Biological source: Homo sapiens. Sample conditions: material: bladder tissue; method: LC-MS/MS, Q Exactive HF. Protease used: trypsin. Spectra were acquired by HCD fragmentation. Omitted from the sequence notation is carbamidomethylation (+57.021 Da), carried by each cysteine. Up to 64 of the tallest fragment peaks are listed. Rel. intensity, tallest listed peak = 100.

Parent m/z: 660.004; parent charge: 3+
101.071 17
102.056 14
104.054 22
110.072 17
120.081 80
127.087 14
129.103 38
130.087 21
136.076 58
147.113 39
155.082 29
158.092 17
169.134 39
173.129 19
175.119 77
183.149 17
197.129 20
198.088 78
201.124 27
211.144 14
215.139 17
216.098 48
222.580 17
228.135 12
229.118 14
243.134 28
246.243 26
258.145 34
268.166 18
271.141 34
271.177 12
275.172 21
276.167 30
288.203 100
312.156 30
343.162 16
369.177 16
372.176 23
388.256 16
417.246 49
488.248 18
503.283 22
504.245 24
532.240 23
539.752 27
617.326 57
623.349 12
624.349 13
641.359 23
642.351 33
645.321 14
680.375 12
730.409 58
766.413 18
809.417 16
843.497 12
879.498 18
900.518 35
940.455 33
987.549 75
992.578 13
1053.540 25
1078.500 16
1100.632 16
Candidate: GSAMPVDGYISGLLNDIQK
Chance of being right: 99%
Modified residues: none | Formula: C86H140N22O29S | Calculated mass: 1976.9877 Da | Intensity explained: 42% | Species: Homo sapiens | Residues whose order the peaks leave open: G1-A3, M4-Y9
Labelled peaks: 147.113 = y1, 275.172 = y2, 388.256 = y3, 503.283 = y4, 617.326 = y5, 730.409 = y6, 843.497 = y7, 900.518 = y8, 987.549 = y9, 1100.632 = y10, 216.098 = b3, 129.103 = y1-H2O, 130.087 = y1-NH3, 258.145 = y2-NH3, 623.349 = y11-H2O^2, 198.088 = b3-H2O, 312.156 = PVD internal, 343.162 = LND internal, 369.177 = PVDG internal, 532.240 = PVDGY internal, 645.321 = PVDGYI internal, 101.071 = imm Q, 104.054 = imm M, 136.076 = imm Y